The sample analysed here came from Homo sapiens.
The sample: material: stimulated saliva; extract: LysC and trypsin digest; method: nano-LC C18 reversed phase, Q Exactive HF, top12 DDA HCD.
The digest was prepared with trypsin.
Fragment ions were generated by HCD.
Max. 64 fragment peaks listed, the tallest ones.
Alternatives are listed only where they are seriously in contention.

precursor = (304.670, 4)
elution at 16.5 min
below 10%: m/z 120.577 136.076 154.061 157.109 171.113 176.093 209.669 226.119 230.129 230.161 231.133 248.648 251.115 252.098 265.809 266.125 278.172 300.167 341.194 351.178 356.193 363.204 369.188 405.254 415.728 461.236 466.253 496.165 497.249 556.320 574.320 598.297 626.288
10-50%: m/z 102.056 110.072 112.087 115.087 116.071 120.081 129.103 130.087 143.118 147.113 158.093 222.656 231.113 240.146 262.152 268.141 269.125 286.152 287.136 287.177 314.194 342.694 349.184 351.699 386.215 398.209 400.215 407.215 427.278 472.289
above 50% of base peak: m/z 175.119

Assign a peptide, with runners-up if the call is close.
QRTQEELRR
Certainty: high

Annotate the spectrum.
175.119,y1
222.656,y3(2+)
407.215,y6-NH3(2+)
268.141,b2-NH3
112.087,immonium R-NH3
342.694,y5-H2O(2+)
351.699,y5(2+)
287.177,y4(2+)
314.194,y2-NH3
386.215,b3
102.056,immonium E
158.093,y1-NH3
427.278,y3-NH3
278.172,y4-H2O(2+)
466.253,y7(2+)
497.249,b4-NH3
300.167,p-H2O(4+)
369.188,b3-NH3
157.109,y1-H2O
626.288,b5-NH3
556.320,y4-NH3
363.204,y8(3+)
415.728,y6(2+)

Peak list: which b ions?
b3.